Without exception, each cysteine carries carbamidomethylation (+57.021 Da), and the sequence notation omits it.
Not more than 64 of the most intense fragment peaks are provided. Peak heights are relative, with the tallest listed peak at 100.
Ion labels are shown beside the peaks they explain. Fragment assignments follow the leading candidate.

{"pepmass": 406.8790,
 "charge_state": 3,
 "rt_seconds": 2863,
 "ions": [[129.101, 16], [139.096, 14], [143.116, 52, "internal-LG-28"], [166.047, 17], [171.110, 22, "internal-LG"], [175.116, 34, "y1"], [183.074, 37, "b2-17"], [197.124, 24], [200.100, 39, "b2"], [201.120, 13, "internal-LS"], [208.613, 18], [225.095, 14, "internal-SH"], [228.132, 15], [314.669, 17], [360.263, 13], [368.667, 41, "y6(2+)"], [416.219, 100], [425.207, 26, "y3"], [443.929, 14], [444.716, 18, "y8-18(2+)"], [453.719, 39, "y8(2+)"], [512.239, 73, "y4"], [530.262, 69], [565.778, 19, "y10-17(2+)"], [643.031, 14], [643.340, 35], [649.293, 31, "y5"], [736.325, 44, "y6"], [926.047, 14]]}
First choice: AQLGLSHSYSR, 99%
Modifications: none
Mass error: -0.1 ppm
Intensity explained: 57%
Bond coverage: 7 of 10
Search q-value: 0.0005
Precursor neutral mass: 1217.615 Da
Residues the ladder does not order: A1-Q2, G4-L5, Y9-S10

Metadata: Sample details: organism: Nicotiana benthamiana. Proteolysis was carried out with trypsin. Measured on Orbitrap Exploris 480 (HCD).